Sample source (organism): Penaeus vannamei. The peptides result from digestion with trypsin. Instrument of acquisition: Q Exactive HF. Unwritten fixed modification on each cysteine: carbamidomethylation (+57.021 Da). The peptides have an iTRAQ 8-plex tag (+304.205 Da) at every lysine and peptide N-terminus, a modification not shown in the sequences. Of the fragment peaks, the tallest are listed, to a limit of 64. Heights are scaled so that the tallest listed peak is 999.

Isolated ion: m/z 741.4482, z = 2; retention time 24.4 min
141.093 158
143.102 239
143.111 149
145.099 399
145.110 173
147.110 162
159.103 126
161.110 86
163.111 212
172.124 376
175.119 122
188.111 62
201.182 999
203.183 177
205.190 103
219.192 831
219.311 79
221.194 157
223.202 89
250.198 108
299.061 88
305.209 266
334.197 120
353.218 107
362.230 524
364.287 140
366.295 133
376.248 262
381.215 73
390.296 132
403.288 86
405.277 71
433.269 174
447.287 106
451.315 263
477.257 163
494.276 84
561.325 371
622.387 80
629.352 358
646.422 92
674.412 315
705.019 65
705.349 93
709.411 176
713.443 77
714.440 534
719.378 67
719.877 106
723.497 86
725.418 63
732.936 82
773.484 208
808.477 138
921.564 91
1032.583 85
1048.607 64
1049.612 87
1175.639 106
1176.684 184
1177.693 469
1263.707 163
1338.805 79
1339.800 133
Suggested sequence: GAQIVSGNK
Chance of being right: 99%
Modified residues: only the fixed ones; Calculated monoisotopic mass: 1480.8823 Da; Explained intensity: 24%; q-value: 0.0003; Precursor neutral mass: 1480.882 Da; Order taken from the database: G7-N8
Labelled peaks: 451.315 = y1, 622.387 = y3, 709.411 = y4, 808.477 = y5, 921.564 = y6, 1049.612 = y7, 362.230 = b1, 433.269 = b2, 561.325 = b3, 674.412 = b4, 773.484 = b5, 1032.583 = y7-NH3, 405.277 = a2, 732.936 = parent-NH3 2+, 305.209 = tag ion